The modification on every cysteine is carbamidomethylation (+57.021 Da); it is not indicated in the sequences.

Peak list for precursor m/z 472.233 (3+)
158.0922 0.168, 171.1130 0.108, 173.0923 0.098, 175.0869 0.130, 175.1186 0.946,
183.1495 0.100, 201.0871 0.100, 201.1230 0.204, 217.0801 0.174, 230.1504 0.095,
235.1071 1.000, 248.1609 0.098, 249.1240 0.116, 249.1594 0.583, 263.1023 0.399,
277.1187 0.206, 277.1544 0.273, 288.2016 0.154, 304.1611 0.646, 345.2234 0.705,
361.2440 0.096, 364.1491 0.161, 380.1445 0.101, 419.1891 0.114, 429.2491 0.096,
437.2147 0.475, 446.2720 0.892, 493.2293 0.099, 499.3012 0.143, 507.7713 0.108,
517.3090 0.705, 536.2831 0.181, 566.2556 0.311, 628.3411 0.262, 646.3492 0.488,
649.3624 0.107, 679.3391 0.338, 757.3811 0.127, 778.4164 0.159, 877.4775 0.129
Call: LYTDFEEATGIR (prob. 0.99)
Modified residues: none; Cleavages seen: 8 of 11; Species: Ruegeria pomeroyi; Neutral mass: 1413.677 Da
Explained peaks:
m/z 158.0922: y1-NH3
m/z 171.1130: internal GI
m/z 173.0923: internal AT
m/z 175.1186: y1
m/z 201.0871: internal EA
m/z 217.0801: internal TD
m/z 235.1071: internal DF-CO
m/z 249.1240: internal FE-CO
m/z 249.1594: a2
m/z 263.1023: internal DF
m/z 277.1187: internal FE
m/z 277.1544: b2
m/z 288.2016: y2
m/z 345.2234: y3
m/z 364.1491: internal TDF
m/z 380.1445: internal YTD
m/z 429.2491: y4-NH3
m/z 446.2720: y4
m/z 493.2293: b4
m/z 499.3012: y5-H2O
m/z 517.3090: y5
m/z 628.3411: y6-H2O
m/z 646.3492: y6
m/z 757.3811: y7-H2O
Likely also present: NNGLHVELVFDR/3 at m/z 471.58, with y3 437.2147, y4 536.2831, y5 649.3624, y7 877.4775

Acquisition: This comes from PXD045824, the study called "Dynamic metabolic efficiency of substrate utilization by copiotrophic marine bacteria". Species listed for the study: Alteromonas macleodii and Ruegeria pomeroyi DSS-3. Sample details: strain: DSS-3; material: cells; medium: acetate. Digestion: trypsin. Instrument of acquisition: Orbitrap Fusion.